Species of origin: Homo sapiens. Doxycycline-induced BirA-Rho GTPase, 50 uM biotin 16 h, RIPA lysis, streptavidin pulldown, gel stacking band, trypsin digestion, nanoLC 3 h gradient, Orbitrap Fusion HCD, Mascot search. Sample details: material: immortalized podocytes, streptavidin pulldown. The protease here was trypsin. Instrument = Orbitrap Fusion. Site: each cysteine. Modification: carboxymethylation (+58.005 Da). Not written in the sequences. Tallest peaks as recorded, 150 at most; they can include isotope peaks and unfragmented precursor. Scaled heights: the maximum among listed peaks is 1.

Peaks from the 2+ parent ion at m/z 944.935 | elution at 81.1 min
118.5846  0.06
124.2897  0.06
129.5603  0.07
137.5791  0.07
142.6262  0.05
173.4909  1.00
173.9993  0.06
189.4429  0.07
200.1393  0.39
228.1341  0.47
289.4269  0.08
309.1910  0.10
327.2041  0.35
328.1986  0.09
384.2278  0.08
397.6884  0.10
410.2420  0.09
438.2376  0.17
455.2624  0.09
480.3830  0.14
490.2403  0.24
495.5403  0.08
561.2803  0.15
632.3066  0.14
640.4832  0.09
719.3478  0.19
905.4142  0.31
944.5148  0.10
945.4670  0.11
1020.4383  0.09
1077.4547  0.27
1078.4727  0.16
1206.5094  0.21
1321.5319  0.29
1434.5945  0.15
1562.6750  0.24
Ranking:
  NLVGALDEGDGESAAGSGGGR, firm
Calculated monoisotopic mass: 1887.8559 Da
Cleavages seen: 13 of 20
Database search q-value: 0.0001
Protein match: Ankyrin repeat domain-containing protein SOWAHC (SOWAHC, Q53LP3)
Protein's organism: Homo sapiens
Order not fixed by the main ion series: N1-L2, G11-E12, G16-R21
Peaks accounted for:
| m/z | ion |
|---|---|
| 200.1393 | a2 |
| 228.1341 | b2 |
| 309.1910 | b3-H2O |
| 327.2041 | b3 |
| 384.2278 | b4 |
| 438.2376 | b5-NH3 |
| 455.2624 | b5 |
| 490.2403 | y6 |
| 561.2803 | y7 |
| 632.3066 | y8 |
| 719.3478 | y9 |
| 905.4142 | y11 |
| 1020.4383 | y12 |
| 1077.4547 | y13 |
| 1206.5094 | y14 |
| 1321.5319 | y15 |
| 1434.5945 | y16 |
| 1562.6750 | y18 |